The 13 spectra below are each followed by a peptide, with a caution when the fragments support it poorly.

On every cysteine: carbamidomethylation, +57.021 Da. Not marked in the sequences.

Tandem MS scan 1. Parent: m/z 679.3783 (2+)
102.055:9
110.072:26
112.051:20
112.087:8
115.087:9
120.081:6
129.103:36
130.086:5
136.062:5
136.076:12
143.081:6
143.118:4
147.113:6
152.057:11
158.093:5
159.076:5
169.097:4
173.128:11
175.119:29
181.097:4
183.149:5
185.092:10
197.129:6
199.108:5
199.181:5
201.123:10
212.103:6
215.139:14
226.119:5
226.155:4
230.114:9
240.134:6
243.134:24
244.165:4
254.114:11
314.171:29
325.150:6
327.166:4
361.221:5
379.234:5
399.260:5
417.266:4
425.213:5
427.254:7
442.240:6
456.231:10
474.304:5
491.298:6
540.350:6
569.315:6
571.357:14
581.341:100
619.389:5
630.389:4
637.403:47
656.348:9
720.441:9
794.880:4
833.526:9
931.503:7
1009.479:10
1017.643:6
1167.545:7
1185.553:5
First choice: LEAIIT(ph)PPPAKK
Confidence in the match: 0.99
Alternative assignments: -
Intensity explained: 32% | Source protein: Core histone macro-H2A.1 (MACROH2A1, O75367) | Location: 124-135 | Observed mass: 1356.742 Da
Explained peaks: 102.055 is Imm-E, 129.103 is y1-H2O, 130.086 is y1-NH3, 147.113 is y1, 215.139 is a2, 243.134 is b2, 314.171 is b3, 399.260 is a4, 417.266 is y8-H3PO4++, 427.254 is b4, 491.298 is int. PPPAK, 630.389 is prec-H3PO4++, 637.403 is y6, 833.526 is y8-H3PO4, 931.503 is y8, 1017.643 is y10-H3PO4

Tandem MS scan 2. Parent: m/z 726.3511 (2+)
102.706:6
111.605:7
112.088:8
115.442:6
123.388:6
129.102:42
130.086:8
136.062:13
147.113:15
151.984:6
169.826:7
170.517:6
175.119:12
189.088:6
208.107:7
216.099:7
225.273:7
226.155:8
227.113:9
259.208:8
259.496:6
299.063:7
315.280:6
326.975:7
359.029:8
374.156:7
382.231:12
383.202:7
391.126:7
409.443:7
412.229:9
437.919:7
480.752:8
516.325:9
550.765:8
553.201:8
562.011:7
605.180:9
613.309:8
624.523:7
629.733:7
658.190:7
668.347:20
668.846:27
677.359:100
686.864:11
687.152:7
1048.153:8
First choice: no peptide assigned
Observed mass: 1450.688 Da

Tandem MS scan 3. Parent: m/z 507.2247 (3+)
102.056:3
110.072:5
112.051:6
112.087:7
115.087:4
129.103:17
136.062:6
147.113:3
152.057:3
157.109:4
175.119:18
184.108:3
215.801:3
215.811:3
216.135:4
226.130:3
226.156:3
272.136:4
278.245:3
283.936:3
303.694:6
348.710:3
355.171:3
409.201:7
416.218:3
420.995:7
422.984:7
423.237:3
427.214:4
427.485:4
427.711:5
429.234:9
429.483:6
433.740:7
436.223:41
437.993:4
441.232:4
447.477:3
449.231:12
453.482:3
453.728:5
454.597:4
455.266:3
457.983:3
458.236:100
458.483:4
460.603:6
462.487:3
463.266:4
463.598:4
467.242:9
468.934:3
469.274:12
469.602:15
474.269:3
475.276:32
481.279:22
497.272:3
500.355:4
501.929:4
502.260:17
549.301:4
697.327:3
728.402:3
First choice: unknown
Observed mass: 1518.652 Da

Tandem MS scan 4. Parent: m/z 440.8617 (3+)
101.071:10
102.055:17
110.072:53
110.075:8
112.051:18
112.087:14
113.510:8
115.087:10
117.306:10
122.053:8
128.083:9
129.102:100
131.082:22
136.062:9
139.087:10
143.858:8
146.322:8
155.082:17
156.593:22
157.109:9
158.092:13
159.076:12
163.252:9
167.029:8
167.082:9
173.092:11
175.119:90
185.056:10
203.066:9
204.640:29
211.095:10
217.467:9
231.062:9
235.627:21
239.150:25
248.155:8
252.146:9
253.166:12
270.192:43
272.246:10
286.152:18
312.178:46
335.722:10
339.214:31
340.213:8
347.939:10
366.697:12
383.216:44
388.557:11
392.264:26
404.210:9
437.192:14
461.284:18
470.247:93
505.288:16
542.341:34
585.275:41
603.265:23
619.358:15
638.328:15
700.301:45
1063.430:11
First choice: none found
Observed mass: 1319.563 Da

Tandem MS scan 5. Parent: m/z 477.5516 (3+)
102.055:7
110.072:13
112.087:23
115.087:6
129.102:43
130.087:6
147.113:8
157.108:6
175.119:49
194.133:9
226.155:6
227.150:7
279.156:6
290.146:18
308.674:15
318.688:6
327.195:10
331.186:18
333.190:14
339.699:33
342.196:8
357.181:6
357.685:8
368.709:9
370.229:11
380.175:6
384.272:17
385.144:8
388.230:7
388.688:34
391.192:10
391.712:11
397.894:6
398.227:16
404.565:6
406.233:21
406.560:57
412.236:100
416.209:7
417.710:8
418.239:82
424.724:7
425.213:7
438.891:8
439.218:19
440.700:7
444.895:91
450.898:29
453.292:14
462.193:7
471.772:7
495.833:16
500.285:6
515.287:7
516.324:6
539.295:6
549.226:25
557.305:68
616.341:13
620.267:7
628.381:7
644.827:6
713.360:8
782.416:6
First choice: no reliable match
Observed mass: 1429.633 Da

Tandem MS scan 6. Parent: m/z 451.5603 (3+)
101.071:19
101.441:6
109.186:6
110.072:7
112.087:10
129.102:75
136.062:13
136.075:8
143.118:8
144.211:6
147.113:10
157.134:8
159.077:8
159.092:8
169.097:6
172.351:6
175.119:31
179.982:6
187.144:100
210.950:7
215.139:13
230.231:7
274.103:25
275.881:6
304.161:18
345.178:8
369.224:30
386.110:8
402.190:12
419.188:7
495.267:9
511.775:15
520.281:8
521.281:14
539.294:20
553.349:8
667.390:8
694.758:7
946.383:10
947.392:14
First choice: none found
Observed mass: 1351.659 Da

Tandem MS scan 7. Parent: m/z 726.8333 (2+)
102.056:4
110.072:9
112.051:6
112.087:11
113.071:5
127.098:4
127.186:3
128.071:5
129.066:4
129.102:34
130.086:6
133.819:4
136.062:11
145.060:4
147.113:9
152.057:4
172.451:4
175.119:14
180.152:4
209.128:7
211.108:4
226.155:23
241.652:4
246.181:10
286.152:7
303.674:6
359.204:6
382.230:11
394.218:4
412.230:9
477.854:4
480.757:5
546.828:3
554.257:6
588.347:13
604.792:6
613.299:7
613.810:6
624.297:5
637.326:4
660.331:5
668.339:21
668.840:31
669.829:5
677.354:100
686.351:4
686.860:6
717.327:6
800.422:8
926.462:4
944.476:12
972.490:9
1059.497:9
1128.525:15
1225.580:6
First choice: none found
Observed mass: 1451.652 Da

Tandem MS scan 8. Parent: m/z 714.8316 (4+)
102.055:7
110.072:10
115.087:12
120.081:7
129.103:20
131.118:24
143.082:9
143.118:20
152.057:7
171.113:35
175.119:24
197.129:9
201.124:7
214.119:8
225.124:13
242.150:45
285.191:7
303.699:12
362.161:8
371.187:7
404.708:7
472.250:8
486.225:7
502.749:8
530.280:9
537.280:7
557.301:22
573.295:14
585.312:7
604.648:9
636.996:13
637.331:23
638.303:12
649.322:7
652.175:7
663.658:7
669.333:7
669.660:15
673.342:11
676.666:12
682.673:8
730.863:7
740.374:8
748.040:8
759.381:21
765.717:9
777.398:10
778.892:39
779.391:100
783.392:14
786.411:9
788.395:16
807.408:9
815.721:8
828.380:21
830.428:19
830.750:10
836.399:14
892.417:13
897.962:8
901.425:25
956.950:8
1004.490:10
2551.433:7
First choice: unknown
Observed mass: 2855.297 Da

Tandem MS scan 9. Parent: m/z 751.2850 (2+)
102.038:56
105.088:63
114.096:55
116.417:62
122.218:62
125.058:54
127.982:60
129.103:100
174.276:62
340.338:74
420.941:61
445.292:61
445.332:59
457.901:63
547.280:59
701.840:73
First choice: unidentified
Observed mass: 1500.555 Da

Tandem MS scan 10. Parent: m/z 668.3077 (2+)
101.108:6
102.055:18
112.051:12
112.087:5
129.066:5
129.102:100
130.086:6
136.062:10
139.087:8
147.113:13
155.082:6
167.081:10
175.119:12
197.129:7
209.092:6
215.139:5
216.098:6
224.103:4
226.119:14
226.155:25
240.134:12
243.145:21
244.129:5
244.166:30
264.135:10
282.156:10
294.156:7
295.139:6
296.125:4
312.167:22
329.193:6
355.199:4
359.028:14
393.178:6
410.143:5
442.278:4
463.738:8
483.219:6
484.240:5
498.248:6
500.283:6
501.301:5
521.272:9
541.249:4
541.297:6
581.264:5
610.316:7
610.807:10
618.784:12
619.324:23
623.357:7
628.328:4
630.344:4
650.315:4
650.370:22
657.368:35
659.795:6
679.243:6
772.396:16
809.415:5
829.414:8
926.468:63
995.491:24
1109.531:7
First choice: unknown
Observed mass: 1334.601 Da

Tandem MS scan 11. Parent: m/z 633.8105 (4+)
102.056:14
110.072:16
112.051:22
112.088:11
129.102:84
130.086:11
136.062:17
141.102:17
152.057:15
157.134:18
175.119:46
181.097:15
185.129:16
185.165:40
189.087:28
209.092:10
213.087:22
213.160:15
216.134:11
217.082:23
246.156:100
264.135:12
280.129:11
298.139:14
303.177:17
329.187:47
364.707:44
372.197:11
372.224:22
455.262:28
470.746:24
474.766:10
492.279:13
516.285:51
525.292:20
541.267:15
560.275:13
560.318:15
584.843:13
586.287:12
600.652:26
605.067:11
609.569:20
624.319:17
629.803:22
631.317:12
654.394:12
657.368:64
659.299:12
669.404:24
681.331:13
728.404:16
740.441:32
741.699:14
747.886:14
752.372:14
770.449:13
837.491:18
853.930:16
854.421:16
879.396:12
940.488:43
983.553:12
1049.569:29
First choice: none found
Observed mass: 2531.213 Da

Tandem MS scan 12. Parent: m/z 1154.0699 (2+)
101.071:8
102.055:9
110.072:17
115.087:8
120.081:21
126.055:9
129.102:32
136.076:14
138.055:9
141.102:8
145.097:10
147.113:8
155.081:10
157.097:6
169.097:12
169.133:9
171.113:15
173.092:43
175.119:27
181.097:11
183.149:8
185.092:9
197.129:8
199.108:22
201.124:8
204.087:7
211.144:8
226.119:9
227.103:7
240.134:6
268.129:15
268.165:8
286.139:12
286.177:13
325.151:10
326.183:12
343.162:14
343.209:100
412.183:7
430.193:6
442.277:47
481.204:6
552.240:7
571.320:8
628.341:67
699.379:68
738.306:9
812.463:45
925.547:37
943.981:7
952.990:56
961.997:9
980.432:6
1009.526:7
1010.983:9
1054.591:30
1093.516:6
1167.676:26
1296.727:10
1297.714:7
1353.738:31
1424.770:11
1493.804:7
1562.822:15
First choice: none found
Observed mass: 2306.125 Da

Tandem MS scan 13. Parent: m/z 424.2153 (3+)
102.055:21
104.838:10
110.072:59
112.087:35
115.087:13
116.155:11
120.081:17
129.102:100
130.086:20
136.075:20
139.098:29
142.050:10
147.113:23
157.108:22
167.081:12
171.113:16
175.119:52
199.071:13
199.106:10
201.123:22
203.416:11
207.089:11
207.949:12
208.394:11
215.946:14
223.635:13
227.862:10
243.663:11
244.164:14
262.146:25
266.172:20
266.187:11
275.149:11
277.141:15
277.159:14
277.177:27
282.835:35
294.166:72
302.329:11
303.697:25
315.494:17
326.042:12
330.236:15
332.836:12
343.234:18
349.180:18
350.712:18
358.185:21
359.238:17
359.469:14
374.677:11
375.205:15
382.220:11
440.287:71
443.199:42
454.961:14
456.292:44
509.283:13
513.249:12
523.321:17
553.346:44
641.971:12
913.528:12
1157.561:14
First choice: RHPTGTT(ph)PPVK
Confidence in the match: 0.80
Alternative assignments: RHPTGT(ph)TPPVK [0.15]
Source protein: Paired amphipathic helix protein Sin3a (SIN3A, Q96ST3) | Location: 429-439 | Observed mass: 1269.624 Da
Explained peaks (top candidate): 110.072 is Imm-H, 112.087 is Imm-R-NH3, 129.102 is y1-H2O, 130.086 is y1-NH3, 147.113 is y1, 266.172 is a2, 275.149 is b5++, 277.141 is b2-NH3, 294.166 is b2, 343.234 is y3, 440.287 is y4, 523.321 is y5-H3PO4

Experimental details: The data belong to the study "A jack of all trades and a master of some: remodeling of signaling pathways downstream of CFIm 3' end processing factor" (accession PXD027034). The sample is from Homo sapiens. The instrument in this experiment was Q Exactive HF.